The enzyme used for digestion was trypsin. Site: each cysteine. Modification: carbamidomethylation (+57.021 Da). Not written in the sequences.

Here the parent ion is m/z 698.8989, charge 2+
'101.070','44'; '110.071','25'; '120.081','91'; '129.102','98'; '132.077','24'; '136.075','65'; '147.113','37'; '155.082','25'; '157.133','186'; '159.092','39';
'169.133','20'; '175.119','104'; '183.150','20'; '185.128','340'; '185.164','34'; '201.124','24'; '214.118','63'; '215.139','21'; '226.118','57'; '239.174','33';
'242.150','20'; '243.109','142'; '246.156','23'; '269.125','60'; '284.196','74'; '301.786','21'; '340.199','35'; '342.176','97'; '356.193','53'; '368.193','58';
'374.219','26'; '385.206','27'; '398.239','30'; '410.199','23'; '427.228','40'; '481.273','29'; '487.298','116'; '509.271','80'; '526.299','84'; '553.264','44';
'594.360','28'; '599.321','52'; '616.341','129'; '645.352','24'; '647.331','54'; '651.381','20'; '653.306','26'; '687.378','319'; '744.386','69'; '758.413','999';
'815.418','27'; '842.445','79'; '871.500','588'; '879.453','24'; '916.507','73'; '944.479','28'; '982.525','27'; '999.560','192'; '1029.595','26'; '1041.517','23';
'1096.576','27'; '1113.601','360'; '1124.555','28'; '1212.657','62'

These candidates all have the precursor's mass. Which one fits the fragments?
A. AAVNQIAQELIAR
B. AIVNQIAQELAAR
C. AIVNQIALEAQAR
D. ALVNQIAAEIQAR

Best fit: D

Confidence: 0.99
Labelled peaks:
101.070	immonium Q
157.133	a2+
175.119	y1+
185.128	b2+
214.118	internal VN
242.150	internal QI
243.109	internal NQ
246.156	y2+
284.196	b3+
342.176	internal VNQ
356.193	internal NQI
374.219	y3+
385.206	internal IAAE
398.239	b4+
427.228	internal NQIA
487.298	y4+
509.271	b5-NH3+
526.299	b5+
599.321	y5-NH3+
616.341	y5+
687.378	y6+
758.413	y7+
871.500	y8+
982.525	y9-NH3+
999.560	y9+
1096.576	y10-NH3+
1113.601	y10+
1212.657	y11+